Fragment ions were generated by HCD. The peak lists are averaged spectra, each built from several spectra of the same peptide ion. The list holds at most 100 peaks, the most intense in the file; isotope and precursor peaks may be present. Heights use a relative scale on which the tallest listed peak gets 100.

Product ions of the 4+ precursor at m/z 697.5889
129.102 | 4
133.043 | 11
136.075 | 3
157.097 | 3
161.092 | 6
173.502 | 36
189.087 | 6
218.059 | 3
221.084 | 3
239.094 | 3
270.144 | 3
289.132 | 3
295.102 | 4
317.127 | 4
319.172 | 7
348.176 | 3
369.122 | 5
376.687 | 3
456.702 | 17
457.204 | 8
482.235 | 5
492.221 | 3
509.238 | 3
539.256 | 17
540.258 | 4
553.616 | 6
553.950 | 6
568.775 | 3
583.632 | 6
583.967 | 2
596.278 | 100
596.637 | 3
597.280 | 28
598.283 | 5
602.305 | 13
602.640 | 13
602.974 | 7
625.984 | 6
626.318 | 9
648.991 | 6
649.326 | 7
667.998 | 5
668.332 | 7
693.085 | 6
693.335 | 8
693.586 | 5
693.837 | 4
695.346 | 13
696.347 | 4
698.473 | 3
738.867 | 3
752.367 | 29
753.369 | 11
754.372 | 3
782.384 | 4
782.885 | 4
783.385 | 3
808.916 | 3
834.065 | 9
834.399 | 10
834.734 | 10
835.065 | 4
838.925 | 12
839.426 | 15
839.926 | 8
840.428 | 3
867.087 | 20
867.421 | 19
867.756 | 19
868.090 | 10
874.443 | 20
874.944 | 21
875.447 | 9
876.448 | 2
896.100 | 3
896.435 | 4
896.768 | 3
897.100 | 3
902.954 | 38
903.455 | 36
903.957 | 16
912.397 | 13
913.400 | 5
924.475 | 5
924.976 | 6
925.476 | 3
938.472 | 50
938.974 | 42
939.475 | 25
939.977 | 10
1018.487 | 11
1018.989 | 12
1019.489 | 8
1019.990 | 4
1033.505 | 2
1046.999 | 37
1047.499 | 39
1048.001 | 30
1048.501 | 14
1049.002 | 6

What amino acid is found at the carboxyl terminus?
R (arginine).

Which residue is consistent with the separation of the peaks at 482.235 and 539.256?
The step is 57.021; glycine (G) has residue mass 57.021 and matches it.

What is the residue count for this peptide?
Peptide length = 31 residues.

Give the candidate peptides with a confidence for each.
TSVSRSGGGGGGGFGRVSLAGAC[Carbamidomethyl]GVGGYGSR (confidence 0.99)

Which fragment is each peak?
129.10 internal GV-CO, 133.04 C(cam) immonium, 136.08 Y immonium, 157.10 internal GV, 161.09 a2, 189.09 b2, 218.06 internal C[Carbamidomethyl]G, 270.14 b3-H2O, 317.13 internal C[Carbamidomethyl]GV, 319.17 y3, 348.18 y7(2+), 376.69 y8(2+), 456.70 y9(2+), 457.20 y9(2+) isotope, 482.24 y4, 492.22 y10(2+), 509.24 b13(2+), 539.26 y5, 540.26 y5 isotope, 596.28 y6, 597.28 y6 isotope, 598.28 y6 2nd isotope, 602.31 b21(3+), 602.64 b21(3+) isotope, 602.97 b21(3+) 2nd isotope, 625.98 b22(3+), 626.32 b22(3+) isotope, 693.09 prec-H2O(4+), 693.34 prec-NH3(4+), 693.59 prec-NH3(4+) isotope, 693.84 prec-NH3(4+) 2nd isotope, 695.35 y7, 696.35 y7 isotope, 738.87 b17(2+), 752.37 y8, 753.37 y8 isotope, 754.37 y8 2nd isotope, 782.38 b18(2+), 782.89 b18(2+) isotope, 783.39 b18(2+) 2nd isotope, 834.07 y28(3+), 834.40 y28(3+) isotope, 834.73 y28(3+) 2nd isotope, 835.07 y28(3+) 3rd isotope, 838.93 b19(2+), 839.43 b19(2+) isotope, 839.93 b19(2+) 2nd isotope, 840.43 b19(2+) 3rd isotope, 867.09 y29(3+), 867.42 y29(3+) isotope, 867.76 y29(3+) 2nd isotope, 868.09 y29(3+) 3rd isotope, 874.44 b20(2+), 874.94 b20(2+) isotope, 875.45 b20(2+) 2nd isotope, 896.10 y30(3+), 896.44 y30(3+) isotope, 896.77 y30(3+) 2nd isotope, 897.10 y30(3+) 3rd isotope, 902.95 b21(2+), 903.46 b21(2+) isotope, 903.96 b21(2+) 2nd isotope, 912.40 y9, 913.40 y9 isotope, 938.47 b22(2+), 938.97 b22(2+) isotope, 939.48 b22(2+) 2nd isotope, 939.98 b22(2+) 3rd isotope, 1018.49 b23(2+), 1018.99 b23(2+) isotope, 1019.49 b23(2+) 2nd isotope, 1019.99 b23(2+) 3rd isotope, 1047.00 b24(2+), 1047.50 b24(2+) isotope, 1048.00 b24(2+) 2nd isotope, 1048.50 b24(2+) 3rd isotope

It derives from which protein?
Keratin, type II cytoskeletal 5 (KRT5, P13647), residues 33 to 63.

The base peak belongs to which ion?
The signal at m/z 596.278 is annotated y6: the last 6 residues (GGYGSR), charge 1+.